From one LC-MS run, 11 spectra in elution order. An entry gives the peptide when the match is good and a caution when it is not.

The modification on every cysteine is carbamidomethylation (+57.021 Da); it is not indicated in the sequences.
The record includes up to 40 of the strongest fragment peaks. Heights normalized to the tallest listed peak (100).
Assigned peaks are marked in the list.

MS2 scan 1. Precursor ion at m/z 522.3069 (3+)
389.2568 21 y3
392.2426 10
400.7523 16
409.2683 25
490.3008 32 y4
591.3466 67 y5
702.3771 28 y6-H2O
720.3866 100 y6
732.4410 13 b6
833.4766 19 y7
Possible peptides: {"KIKFNTLETTLTR": "90%"}

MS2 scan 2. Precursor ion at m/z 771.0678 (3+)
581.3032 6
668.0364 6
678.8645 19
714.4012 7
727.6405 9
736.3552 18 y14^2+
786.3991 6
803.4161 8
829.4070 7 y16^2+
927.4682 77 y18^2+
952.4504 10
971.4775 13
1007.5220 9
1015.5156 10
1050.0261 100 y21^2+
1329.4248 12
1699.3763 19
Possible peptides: {"LVASSPVSVLPPRGDTDSAADTR": "60%", "something unlisted": "40%"}

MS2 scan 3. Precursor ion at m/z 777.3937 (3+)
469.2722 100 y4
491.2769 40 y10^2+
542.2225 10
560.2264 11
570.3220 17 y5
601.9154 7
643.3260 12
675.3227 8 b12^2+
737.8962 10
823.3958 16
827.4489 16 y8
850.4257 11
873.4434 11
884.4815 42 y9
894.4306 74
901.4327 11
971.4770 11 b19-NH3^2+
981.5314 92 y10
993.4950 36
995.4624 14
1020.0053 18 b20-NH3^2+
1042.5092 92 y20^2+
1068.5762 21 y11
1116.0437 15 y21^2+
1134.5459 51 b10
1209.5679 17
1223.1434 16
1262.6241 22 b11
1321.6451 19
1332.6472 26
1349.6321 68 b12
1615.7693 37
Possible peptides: {"VFDTTLRDGEQSPGGSLTPPQK": "90%"}
Probable co-eluting peptide: DVEDTVADQAQYAK, charge 2, m/z 776.86; its peaks: y7 823.3958, y8 894.4306, y9 993.4950, y11 1209.5679

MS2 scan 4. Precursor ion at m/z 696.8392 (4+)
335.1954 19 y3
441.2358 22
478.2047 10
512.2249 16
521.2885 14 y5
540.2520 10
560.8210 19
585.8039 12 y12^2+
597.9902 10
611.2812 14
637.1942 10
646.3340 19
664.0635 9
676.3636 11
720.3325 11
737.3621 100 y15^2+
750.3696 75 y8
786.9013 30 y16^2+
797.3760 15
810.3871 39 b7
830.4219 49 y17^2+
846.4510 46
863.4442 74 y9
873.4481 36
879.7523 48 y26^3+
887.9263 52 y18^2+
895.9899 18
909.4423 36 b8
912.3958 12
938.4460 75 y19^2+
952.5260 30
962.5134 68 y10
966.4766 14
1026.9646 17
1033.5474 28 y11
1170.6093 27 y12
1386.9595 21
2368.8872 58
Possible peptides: {"FSDQKGFVTDSVSSEHAVIGGDSVSTK": "99%"}

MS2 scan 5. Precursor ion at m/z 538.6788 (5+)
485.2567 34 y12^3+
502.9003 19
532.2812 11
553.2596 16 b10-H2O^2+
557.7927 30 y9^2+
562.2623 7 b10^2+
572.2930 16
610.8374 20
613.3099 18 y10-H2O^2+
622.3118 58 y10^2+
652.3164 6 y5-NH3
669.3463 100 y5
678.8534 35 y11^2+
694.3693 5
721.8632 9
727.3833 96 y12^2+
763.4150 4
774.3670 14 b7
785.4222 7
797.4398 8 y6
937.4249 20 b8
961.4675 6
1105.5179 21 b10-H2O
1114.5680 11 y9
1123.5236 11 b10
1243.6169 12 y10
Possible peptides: {"LSKDQSDYVSIPIEGPYKPPHYR": "90%"}

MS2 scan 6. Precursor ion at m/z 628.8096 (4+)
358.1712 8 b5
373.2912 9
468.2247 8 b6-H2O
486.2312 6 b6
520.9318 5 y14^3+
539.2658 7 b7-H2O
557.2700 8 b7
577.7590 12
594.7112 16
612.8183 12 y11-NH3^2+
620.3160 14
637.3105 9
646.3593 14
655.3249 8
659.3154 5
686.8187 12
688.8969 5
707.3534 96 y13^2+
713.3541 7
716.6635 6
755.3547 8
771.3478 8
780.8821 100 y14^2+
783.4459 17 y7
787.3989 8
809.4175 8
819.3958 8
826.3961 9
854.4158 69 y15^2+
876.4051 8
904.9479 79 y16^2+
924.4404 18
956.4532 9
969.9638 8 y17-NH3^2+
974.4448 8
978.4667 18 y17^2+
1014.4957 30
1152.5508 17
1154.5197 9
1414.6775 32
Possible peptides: {"AGATGQAFTFFGDQDSKHASDLIK": "90%"}

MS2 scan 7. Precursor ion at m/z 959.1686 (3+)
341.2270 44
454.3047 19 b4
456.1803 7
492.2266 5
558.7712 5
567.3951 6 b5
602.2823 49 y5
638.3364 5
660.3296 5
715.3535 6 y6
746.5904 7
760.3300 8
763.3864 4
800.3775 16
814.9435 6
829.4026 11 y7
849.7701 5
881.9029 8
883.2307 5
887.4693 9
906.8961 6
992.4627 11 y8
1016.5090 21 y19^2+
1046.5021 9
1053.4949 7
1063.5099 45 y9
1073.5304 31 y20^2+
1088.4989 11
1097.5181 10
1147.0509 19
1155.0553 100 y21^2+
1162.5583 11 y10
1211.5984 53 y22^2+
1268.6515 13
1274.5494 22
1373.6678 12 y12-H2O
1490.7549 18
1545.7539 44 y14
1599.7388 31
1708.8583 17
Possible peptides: {"VIQLIYNSGDVKGPQTVAYNLPNDEK": "90%"}

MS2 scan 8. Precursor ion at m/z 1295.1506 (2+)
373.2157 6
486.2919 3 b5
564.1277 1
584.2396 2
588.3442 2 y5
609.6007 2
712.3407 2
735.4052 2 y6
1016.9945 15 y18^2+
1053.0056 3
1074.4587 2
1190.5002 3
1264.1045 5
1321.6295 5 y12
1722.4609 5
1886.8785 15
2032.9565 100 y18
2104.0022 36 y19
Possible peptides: {"ASTLIAPEVEEKGGEVEDFEQLAK": "60%", "something unlisted": "40%"}

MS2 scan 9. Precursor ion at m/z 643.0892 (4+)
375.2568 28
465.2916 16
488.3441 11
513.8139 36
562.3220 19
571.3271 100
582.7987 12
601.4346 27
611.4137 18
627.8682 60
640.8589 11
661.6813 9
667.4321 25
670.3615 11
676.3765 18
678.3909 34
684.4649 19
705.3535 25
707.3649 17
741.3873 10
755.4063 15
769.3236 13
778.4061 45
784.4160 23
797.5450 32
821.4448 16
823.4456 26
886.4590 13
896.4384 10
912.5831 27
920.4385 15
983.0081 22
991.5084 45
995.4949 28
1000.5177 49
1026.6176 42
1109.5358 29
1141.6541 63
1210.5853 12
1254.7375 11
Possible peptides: unknown

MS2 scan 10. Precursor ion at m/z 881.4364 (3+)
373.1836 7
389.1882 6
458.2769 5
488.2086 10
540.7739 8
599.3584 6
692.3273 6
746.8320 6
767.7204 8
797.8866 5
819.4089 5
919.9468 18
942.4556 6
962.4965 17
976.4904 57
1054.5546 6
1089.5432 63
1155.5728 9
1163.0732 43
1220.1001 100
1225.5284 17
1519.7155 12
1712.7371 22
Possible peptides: no peptide assigned

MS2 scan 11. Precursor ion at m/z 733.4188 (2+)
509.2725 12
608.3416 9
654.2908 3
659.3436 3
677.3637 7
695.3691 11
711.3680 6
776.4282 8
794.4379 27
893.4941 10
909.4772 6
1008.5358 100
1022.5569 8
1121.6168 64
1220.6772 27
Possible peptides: not identified

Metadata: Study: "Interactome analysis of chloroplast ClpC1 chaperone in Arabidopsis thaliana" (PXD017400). The sample was obtained from Arabidopsis thaliana. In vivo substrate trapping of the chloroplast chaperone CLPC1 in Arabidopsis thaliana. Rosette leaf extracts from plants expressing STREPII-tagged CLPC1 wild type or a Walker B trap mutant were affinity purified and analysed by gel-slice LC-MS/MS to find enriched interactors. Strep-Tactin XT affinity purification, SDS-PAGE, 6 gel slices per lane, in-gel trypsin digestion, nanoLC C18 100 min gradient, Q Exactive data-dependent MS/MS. The sample: material: rosette leaf, StrepTactin affinity eluate. Enzyme used for proteolysis: trypsin. Which instrument? Q Exactive.